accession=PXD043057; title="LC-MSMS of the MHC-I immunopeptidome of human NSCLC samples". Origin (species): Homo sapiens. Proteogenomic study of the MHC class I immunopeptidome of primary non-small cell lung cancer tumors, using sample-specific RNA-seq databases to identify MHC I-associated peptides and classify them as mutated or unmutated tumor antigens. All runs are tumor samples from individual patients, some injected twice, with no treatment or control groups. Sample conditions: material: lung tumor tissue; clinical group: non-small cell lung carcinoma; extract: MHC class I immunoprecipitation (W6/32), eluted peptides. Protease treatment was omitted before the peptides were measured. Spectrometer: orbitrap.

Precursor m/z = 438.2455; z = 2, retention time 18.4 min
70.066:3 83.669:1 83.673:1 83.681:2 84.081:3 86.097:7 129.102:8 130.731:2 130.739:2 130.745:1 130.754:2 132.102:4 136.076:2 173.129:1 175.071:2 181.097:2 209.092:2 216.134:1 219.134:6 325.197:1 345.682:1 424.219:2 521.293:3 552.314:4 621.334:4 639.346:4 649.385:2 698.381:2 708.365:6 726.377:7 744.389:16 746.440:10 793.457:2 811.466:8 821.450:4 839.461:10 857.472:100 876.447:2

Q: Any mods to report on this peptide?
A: Nope.

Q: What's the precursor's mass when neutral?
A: That works out to 874.476 Da: (m/z − 1.00728) × 2.

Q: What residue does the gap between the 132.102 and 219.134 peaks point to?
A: A residue mass of 87.032, that of serine (S), matches the observed gap of 87.032.

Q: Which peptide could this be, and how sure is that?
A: EPKSKSSL, 99%

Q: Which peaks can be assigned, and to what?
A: 132.102 = y1, 219.134 = y2, 521.293 = y5, 649.385 = y6, 325.197 = y6++, 746.440 = y7, 744.389 = b7, 209.092 = b2-H2O, 424.219 = b4-H2O, 552.314 = b5-H2O, 639.346 = b6-H2O, 726.377 = b7-H2O, 70.066 = P immonium, 84.081 = K-NH3 immonium, 86.097 = L/I immonium

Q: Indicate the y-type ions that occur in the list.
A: y1, y2, y5, y6 and y7.

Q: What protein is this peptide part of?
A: Centrosomal protein 43 (CEP43, O95684), residues 210 to 217.

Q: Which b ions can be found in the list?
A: b7.